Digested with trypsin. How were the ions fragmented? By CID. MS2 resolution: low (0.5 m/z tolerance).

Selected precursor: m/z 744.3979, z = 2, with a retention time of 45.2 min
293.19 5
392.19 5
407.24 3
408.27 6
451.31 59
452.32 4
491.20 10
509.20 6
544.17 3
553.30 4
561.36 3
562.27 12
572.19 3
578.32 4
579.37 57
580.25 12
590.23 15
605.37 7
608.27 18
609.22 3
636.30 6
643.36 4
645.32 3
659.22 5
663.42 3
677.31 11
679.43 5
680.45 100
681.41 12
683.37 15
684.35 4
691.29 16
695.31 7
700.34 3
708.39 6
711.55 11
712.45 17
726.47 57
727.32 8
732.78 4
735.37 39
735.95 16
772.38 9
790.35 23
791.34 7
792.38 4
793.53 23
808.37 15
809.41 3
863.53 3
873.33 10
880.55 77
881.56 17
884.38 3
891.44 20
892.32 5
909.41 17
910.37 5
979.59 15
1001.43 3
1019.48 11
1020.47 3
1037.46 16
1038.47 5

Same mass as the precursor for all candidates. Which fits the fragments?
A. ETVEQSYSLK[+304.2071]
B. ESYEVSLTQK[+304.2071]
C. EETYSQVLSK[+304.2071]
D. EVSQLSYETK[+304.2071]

(B)
In terms of matched b and y ions, the counts are 4 for A, 14 for B, 3 for C and 4 for D.

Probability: 99%
Marked peaks: 680.45: y3+ | 880.55: y5+ | 451.31: y1+ | 579.37: y2+ | 735.37: prec-H2O++ | 790.35: b7-H2O+ | 793.53: y4+ | 891.44: b8-H2O+ | 608.27: b5+ | 909.41: b8+ | 881.56: y5+ M+1 | 1037.46: b9+ | 979.59: y6+ | 590.23: b5-H2O+ | 808.37: b7+ | 580.25: y2+ M+1 | 562.27: y2-NH3+ | 681.41: y3+ M+1 | 1019.48: b9-H2O+ | 677.31: b6-H2O+ | 491.20: b4-H2O+ | 695.31: b6+ | 791.34: b7-H2O+ M+1 | 509.20: b4+ | 910.37: b8+ M+1 | 1038.47: b9+ M+1 | 892.32: b8-H2O+ M+1 | 452.32: y1+ M+1 | 863.53: y5-NH3+ | 663.42: y3-NH3+ | 809.41: b7+ M+1 | 561.36: y2-H2O+ | 609.22: b5+ M+1